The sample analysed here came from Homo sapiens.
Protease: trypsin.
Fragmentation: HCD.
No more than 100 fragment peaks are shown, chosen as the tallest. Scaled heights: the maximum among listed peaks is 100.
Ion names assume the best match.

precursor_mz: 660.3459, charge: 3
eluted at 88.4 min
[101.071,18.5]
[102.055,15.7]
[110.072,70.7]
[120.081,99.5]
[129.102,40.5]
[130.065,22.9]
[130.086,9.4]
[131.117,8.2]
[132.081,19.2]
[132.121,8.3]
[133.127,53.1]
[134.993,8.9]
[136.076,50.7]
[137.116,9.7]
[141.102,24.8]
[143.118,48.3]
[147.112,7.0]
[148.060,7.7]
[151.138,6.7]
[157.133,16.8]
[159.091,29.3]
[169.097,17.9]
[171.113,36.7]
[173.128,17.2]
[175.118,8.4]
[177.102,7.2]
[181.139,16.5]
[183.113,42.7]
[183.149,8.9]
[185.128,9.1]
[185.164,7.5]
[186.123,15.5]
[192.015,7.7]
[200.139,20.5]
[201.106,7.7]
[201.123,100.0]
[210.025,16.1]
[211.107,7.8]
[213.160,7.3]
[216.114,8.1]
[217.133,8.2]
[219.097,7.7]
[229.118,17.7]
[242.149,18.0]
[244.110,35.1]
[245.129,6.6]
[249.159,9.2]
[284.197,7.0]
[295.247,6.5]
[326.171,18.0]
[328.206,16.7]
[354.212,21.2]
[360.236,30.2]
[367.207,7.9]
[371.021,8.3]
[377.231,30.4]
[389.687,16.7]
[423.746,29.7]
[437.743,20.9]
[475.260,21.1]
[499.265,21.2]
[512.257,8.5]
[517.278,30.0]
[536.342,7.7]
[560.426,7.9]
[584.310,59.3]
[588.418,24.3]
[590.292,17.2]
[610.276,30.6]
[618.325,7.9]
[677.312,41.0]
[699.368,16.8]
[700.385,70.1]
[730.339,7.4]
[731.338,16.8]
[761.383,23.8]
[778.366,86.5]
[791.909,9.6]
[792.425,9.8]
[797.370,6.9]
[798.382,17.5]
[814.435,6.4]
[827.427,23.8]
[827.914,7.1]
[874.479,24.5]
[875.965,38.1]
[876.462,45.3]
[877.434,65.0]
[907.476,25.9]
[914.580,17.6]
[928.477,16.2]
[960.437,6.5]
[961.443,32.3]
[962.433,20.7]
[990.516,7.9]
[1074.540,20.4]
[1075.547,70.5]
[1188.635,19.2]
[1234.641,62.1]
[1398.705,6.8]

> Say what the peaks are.
y1 147.11
y3 360.24
y4 475.26
y5 590.29
y6 677.31
y7 778.37
y7++ 389.69
y8 877.43
y9 990.52
y11 1234.64
y14++ 791.91
y15++ 827.43
y16++ 875.97
y16+++ 584.31
b2 229.12
b3 326.17
y1-H2O 129.10
y1-NH3 130.09
b2-H2O 211.11
a1 102.06
a2 201.12
internal-PAGK 354.21
internal-PAGKY 517.28
imm. F 120.08
imm. Y 136.08
y16++ isotope 876.46

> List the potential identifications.
EVPAGKYPFIVTSDDGRK
Probability correct: 0.99